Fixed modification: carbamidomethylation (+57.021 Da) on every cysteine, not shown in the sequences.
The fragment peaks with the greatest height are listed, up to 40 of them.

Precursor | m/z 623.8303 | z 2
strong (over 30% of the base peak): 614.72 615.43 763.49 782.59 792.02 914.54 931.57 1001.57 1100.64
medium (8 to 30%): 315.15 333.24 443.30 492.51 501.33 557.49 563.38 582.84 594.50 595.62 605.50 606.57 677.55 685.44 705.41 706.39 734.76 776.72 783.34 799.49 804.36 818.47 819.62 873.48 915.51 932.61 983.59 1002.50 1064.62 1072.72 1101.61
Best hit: [Delta:H(2)C(2)]-RLFNQNDSVK
Match confidence: likely
Fragment annotation:
- 333.24: y3
- 804.36: y7
- 1064.62: y9
- 443.30: b3
- 557.49: b4
- 685.44: b5
- 799.49: b6
- 914.54: b7
- 1001.57: b8
- 501.33: b8++
- 1100.64: b9
- 983.59: b8-H2O
- 614.72: precursor-H2O++
- 915.51: b7 iso1
- 1002.50: b8 iso1
- 1101.61: b9 iso1

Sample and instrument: The sample analysed here came from Staphylococcus aureus subsp. aureus str. Newman. The digesting enzyme was trypsin. Fragment masses are of low resolution, good to about 0.5 m/z.